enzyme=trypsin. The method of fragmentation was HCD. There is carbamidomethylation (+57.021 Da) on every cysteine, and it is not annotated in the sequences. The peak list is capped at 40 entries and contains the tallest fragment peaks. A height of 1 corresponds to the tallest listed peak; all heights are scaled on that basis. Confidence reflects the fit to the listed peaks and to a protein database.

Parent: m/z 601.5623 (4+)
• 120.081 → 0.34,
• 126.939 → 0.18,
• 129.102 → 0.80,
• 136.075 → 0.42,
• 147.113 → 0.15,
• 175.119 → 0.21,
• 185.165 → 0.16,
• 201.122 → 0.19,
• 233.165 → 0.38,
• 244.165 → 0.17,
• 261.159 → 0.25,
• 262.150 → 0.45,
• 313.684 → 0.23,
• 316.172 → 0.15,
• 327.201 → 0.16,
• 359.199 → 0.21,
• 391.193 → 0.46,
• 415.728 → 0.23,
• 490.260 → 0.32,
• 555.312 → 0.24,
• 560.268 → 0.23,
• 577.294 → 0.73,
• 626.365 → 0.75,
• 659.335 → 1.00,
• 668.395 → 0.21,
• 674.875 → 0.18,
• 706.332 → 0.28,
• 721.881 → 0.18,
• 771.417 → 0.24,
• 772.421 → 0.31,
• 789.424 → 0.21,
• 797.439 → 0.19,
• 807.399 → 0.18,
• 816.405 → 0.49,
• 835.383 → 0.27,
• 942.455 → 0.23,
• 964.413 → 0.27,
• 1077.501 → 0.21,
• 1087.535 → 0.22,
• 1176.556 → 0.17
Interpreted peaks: y1 (175.119); y2 (262.150); y3 (391.193); y4 (490.260); y5 (577.294); y6 (706.332); y7 (835.383); y8 (964.413); y9 (1077.501); y10 (1176.556); y14^2 (816.405); y19^2 (1087.535); b3 (359.199); b5 (560.268); b6 (659.335); b7 (772.421); y14-18^2 (807.399); int(NVL) (327.201); int(PTKEV) (555.312); int(PTKEVI) (668.395)
Candidates:
1. TKESNVLPTKEVIEEESVESR (confidence 0.99)
Formula: C101H171N27O40; Monoisotopic mass: 2402.2177 Da; Share of listed intensity explained: 54%; Bonds covered: 15 of 20; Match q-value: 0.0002; Neutral mass: 2402.220 Da